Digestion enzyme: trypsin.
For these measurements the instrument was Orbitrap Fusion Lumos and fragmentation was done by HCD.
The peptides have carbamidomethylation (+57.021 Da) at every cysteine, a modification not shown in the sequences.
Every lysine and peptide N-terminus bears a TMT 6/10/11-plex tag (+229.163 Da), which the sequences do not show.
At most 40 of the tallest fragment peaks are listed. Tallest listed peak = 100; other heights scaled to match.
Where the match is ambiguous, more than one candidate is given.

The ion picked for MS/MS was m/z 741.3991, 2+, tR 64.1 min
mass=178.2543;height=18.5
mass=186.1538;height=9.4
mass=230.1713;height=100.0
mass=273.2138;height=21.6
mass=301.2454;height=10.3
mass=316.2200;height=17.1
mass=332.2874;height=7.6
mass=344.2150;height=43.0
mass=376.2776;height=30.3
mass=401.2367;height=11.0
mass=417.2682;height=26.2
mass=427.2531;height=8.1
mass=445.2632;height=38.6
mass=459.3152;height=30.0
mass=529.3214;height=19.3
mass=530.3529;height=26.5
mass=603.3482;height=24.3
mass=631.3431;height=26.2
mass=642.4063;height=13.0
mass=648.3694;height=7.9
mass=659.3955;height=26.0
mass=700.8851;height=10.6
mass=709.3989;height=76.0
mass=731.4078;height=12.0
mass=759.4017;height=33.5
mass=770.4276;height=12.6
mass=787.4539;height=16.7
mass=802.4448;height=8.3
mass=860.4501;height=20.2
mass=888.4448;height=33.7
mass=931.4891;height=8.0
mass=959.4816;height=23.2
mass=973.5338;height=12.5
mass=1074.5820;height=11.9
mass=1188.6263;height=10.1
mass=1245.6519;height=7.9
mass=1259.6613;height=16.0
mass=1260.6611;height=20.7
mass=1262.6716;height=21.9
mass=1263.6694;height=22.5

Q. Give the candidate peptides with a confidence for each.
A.
  NTWQEAM[+15.9949]K: 99%

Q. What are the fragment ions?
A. y1 376.2776 | b1 344.2150 | b2 445.2632 | b3 631.3431 | b4 759.4017 | b5 888.4448 | b6 959.4816 | y2-CH4SO 459.3152 | y3-CH4SO 530.3529 | y4-CH4SO 659.3955 | y5-CH4SO 787.4539 | y6-CH4SO 973.5338 | y7-CH4SO 1074.5820 | b2-H2O 427.2531 | a1 316.2200 | a2 417.2682 | a3 603.3482 | a4 731.4078 | a5 860.4501 | a6 931.4891 | precursor-CH4SO++ 709.3989 | intact tag 230.1713

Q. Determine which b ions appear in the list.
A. b1, b2, b3, b4, b5 and b6.

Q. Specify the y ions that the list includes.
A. y1.